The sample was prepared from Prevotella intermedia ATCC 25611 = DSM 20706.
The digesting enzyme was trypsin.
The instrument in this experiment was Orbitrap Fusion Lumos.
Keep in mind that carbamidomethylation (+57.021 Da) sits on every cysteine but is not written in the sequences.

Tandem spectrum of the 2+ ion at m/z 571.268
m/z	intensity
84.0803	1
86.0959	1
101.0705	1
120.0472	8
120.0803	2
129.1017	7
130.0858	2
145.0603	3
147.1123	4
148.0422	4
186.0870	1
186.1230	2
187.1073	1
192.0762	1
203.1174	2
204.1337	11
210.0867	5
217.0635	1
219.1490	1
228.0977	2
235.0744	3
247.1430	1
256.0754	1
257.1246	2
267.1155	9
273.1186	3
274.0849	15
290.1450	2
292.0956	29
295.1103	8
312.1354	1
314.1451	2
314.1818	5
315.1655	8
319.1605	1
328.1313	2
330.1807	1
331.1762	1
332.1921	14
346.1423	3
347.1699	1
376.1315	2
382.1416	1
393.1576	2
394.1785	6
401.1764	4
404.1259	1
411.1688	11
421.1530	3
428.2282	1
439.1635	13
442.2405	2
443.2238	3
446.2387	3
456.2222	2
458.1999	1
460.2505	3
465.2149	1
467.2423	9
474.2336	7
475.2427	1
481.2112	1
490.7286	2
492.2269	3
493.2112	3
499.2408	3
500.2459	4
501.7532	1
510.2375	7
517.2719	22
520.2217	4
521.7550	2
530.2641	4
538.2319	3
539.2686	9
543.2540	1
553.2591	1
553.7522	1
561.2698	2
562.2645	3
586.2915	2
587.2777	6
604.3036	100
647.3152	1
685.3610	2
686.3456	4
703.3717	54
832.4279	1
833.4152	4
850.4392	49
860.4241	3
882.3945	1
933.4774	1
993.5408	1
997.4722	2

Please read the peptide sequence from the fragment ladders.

Precursor neutral mass is 1140.521 Da (m/z 571.268, charge state 2+).

The y series goes from the C-terminus, and its starting value is water plus a proton (19.018):
y1 147.1123: +128.0945 = K
y2 204.1337: +57.0214 = G
y3 332.1921: +128.0584 = Q
y4 460.2505: +128.0584 = Q
y5 517.2719: +57.0214 = G
y6 604.3036: +87.0317 = S
y7 703.3717: +99.0681 = V
y8 850.4392: +147.0675 = F
y9 997.4722: +147.0330 = M(+15.99)
Gap between the last y ion and the whole peptide (MH+): 144.06 = possibly G + S

Here is the b series, read from the N-terminus and starting from a proton (1.007):
b2 145.0603: +144.0530 = possibly G + S
b3 292.0956: +147.0353 = M(+15.99)
b4 439.1635: +147.0679 = F
b5 538.2319: +99.0684 = V

So far the sequence reads {144.0530}M(ox)FVSGQQGK, with masses in place of the unread parts.

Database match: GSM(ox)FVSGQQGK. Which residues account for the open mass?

GS accounts for the 144.0530 gap (calc. 144.053).
The whole peptide comes to 1140.523 Da, against 1140.521 measured.

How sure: 99%
Identified fragments:
84.08 imm K-17
101.07 imm Q
120.08 imm F
129.10 y1-18
130.09 y1-17
145.06 b2
147.11 y1
186.09 int(GQ)
186.12 y2-18
187.11 y2-17
204.13 y2
217.06 int(SM(ox)-18)
219.15 int(FV-28)
228.10 b3-64
235.07 int(SM(ox))
247.14 int(FV)
257.12 int(QQ)
267.12 int(M(ox)F-28)
273.12 int(SGQ)
274.08 b3-18
292.10 b3
295.11 int(M(ox)F)
314.15 int(GQQ)
314.18 y3-18
315.17 y3-17
332.19 y3
382.14 int(SM(ox)F)
394.18 int(M(ox)FV)
401.18 int(SGQQ)
411.17 a4
421.15 b4-18
439.16 b4
442.24 y4-18
443.22 y4-17
460.25 y4
467.24 y9-64^2+
474.23 b5-64
481.21 int(SM(ox)FV)
490.73 y9-17^2+
499.24 y9^2+
500.25 y5-17
510.24 a5
517.27 y5
520.22 b5-18
538.23 b5
539.27 precursor-64^2+
562.26 precursor-18^2+
586.29 y6-18
587.28 y6-17
604.30 y6
685.36 y7-18
686.35 y7-17
703.37 y7
832.43 y8-18
833.42 y8-17
850.44 y8
933.48 y9-64
997.47 y9